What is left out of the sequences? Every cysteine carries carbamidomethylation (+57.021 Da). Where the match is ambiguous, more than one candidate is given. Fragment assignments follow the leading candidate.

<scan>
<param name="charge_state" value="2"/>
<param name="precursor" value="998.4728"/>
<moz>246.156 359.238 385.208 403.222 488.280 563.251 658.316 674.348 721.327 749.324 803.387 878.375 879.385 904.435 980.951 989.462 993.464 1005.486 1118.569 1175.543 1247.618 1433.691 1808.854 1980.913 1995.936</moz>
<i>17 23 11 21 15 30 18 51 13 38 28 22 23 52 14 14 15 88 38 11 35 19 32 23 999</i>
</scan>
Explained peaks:
y2 +AR: 246.156
y3 +I: 359.238
y4 +E: 488.280
y6 +GE: 674.348
y7 +E: 803.387
y8 +T: 904.435
y9 +T: 1005.486
y10 +L: 1118.569
y11 +E: 1247.618
y12 +W: 1433.691
b3 +STK[+86.0368]: 403.222
b4 +C: 563.251
b5 +W: 749.324
b6 +E: 878.375
b3-18: 385.208
b9-18: 1175.543
precursor-18^2+: 989.462
precursor: 1995.936
b6 M+1: 879.385
Ranked matches:
1. STK[+86.0368]CWELTTEGEEIAR, probability 85%
Calculated mass: 1994.9255 Da
Measured neutral mass: 1994.931 Da
Order taken from the database: S1-K3, G11-E12, A15-R16

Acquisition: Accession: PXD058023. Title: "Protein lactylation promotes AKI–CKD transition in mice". Sample from Mus musculus. Kidney tissue ground in liquid nitrogen and lysed in 8 M urea with deacetylase inhibitors (NAM, TSA). Proteins reduced with DTT, alkylated with iodoacetamide and digested with trypsin. Lactyl-lysine peptides enriched, analysed by LC-MS/MS on a timsTOF Pro. Experimental condition: material: kidney. The digestion used trypsin. Instrument for these spectra: timsTOF Pro. Charge deconvolution was applied to those fragments whose charge was readable.